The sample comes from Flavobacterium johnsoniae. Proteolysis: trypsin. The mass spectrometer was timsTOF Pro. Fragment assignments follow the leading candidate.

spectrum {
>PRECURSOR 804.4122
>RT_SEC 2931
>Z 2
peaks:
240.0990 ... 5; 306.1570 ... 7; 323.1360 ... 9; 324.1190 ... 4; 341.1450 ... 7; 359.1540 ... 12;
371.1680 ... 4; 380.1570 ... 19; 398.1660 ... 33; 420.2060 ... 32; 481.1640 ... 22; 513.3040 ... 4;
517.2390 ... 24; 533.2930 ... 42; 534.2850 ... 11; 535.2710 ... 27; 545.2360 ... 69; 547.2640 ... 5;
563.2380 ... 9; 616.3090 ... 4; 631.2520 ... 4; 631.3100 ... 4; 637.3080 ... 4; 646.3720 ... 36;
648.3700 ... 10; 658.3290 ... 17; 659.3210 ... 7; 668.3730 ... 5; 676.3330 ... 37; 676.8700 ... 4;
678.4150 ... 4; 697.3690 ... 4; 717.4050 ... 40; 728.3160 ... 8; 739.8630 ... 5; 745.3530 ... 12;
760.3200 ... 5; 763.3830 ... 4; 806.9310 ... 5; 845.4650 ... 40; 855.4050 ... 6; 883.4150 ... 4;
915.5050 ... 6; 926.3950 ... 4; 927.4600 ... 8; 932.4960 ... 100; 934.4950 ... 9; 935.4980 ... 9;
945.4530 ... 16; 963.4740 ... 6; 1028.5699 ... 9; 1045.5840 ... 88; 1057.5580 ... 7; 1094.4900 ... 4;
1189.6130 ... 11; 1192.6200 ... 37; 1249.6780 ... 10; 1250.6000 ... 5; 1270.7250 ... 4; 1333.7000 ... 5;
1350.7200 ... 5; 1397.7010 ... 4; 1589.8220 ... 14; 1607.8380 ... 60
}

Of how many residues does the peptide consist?
A total of 14 residues.

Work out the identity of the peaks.
306.1570 y2 +MR; 420.2060 y3 +N; 533.2930 y4 +L; 646.3720 y5 +L; 717.4050 y6 +A; 845.4650 y7 +Q; 932.4960 y8 +S; 1045.5840 y9 +L; 1249.6780 y11 +GF; 1350.7200 y12 +T; 359.1540 b3 +EQT; 563.2380 b5 +GF; 676.3330 b6 +L; 1028.5699 y9-NH3; 1333.7000 y12-NH3; 240.0990 b2-H2O; 341.1450 b3-H2O; 398.1660 b4-H2O; 545.2360 b5-H2O; 658.3290 b6-H2O; 745.3530 b7-H2O

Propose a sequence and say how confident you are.
EQTGFLSQALLNMR (confidence 99%)

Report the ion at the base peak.
m/z 932.4960, ion y8, the last 8 residues (SQALLNMR), charge 1+.

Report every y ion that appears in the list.
y2, y3, y4, y5, y6, y7, y8, y9, y11 and y12.